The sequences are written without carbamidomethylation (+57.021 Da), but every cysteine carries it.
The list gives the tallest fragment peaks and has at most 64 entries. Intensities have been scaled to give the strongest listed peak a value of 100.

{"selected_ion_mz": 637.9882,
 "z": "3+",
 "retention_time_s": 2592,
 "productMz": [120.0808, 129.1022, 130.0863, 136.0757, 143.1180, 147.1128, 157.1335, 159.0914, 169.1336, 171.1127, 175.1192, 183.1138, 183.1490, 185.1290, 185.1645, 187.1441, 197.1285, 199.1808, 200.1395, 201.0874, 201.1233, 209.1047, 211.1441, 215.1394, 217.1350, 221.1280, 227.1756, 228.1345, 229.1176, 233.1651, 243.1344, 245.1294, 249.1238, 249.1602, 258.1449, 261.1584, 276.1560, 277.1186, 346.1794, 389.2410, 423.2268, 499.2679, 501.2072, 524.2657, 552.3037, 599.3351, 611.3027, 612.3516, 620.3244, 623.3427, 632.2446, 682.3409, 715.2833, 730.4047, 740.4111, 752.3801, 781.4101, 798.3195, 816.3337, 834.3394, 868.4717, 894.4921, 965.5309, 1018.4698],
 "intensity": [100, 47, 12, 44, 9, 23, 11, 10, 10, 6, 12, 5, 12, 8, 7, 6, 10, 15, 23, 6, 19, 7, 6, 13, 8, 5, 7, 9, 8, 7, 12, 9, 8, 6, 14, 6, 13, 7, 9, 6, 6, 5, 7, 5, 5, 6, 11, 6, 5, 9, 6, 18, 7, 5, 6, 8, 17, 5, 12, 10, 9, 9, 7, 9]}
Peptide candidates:
1. HAEYMTTLAIVASTFEK | 99%
Modified residues: none
Calculated mass: 1910.9448 Da
Precursor error: -1.1 ppm
Order not fixed by the main ion series: H1-A2, E3-Y4
Peak annotations: 120.0808 (Imm-F) | 129.1022 (y1-H2O) | 136.0757 (Imm-Y) | 147.1128 (y1) | 682.3409 (y6) | 781.4101 (y7) | 258.1449 (y2-H2O) | 215.1394 (internal TL) | 276.1560 (y2) | 816.3337 (b7-H2O) | 130.0863 (y1-NH3) | 611.3027 (y5) | 157.1335 (internal LA-CO) | 834.3394 (b7) | 197.1285 (internal TL-H2O) | 1018.4698 (b9) | 143.1180 (internal VA-CO) | 894.4921 (y8) | 185.1290 (internal LA) | 249.1238 (internal TF) | 965.5309 (y9) | 501.2072 (b4) | 277.1186 (internal FE) | 209.1047 (b2) | 715.2833 (b6-H2O) | 171.1127 (internal VA) | 187.1441 (internal TL-CO) | 201.0874 (internal AE) | 632.2446 (b5) | 423.2268 (y3) | 221.1280 (internal TF-CO) | 524.2657 (y4)

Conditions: Proteins were digested with trypsin. Instrument and fragmentation method: Q Exactive HF, HCD.